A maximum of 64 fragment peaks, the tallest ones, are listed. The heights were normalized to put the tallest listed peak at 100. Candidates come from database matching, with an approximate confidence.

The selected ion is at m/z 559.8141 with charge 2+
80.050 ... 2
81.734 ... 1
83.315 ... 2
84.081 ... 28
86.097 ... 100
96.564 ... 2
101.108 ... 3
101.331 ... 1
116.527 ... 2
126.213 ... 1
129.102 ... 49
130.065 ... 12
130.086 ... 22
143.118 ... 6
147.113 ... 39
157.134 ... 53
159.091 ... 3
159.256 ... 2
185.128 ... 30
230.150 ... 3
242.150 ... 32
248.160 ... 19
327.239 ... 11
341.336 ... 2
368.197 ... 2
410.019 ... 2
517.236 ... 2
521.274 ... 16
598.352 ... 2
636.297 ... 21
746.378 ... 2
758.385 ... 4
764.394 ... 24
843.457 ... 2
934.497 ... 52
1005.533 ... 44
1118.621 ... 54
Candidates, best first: {"LAGLKDSWTK": 0.99}
PTMs: none | Theoretical neutral mass: 1117.6132 Da | Precursor error: +0.4 ppm | Cleavages seen: 8 of 9 | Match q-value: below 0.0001 | Species: Nitrososphaera viennensis | Measured neutral mass: 1117.614 Da
Peaks accounted for:
- immonium L/I, 86.097
- prec, 1118.621
- a2, 157.134
- y8, 934.497
- y1-H2O, 129.102
- y9, 1005.533
- y1, 147.113
- b3, 242.150
- b2, 185.128
- immonium K-NH3, 84.081
- y6, 764.394
- y1-NH3, 130.086
- y5, 636.297
- y2, 248.160
- y4, 521.274
- y2-H2O, 230.150
- immonium K, 101.108
- immonium W, 159.091
- b6, 598.352
- KDSW internal, 517.236
- y6-H2O, 746.378

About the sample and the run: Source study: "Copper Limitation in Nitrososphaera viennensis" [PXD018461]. The sample under study is from Nitrososphaera viennensis EN76. Recorded for this sample: strain: EN76; material: cells; treatment: copper limitation (TETA chelator); time: 13 days; extract: TRIzol protein extract. Cleavage enzyme: trypsin. Instrument: Q Exactive Plus. Multiply charged fragments may be listed at their singly charged m/z, since the data were charge-deconvoluted.